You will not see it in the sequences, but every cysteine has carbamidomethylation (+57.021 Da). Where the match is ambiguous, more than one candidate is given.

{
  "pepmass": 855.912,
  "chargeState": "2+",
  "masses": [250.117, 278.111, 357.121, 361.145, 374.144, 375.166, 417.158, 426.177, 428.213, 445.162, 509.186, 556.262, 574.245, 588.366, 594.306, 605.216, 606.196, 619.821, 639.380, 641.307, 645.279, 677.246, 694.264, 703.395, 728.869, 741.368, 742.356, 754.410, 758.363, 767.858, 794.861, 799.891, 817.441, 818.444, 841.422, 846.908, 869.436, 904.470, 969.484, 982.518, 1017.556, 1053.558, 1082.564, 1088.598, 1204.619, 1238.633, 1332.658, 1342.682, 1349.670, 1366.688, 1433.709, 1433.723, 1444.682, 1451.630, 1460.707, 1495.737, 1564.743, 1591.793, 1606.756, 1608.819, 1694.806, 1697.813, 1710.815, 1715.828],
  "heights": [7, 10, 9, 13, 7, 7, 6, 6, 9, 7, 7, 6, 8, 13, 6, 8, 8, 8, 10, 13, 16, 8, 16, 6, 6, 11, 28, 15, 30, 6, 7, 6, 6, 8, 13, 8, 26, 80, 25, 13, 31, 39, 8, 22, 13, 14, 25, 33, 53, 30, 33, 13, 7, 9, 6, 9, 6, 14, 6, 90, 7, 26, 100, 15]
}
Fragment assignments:
parent	1710.815
y8	904.470
y13	1433.709
y9	1017.556
y12	1332.658
y10	1088.598
b6	694.264
y5	588.366
b3-H2O	361.145
b2	278.111
b13	1451.630
parent-H2O(2+)	846.908
b5-H2O	605.216
b5-NH3	606.196
b6-NH3	677.246
internal YTED	509.186
a2	250.117
internal TEDA	417.158
y6	703.395
y7	817.441
Putative IDs: {"NYTEDAISNDKEAIK": "99%"}
Modified residues: none | Molecular formula: C72H115N19O29 | Share of listed intensity explained: 38% | Backbone bonds with an ion: 9 of 14 | Protein's organism: Mus musculus | Measured neutral mass: 1709.809 Da | Order not shown by the fragments: N1-Y2, E4-D5, K11-A13, I14-K15

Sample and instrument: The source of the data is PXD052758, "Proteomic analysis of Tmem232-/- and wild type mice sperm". Species sampled: Mus musculus. Experimental condition: material: sperm from caudal epididymis; time: 8 weeks old; multiplexed genotypes: Tmem232 knockout and wild type. Digest: trypsin. For these measurements the instrument was timsTOF Pro. The software merged each recognised isotope cluster into one peak at charge 1.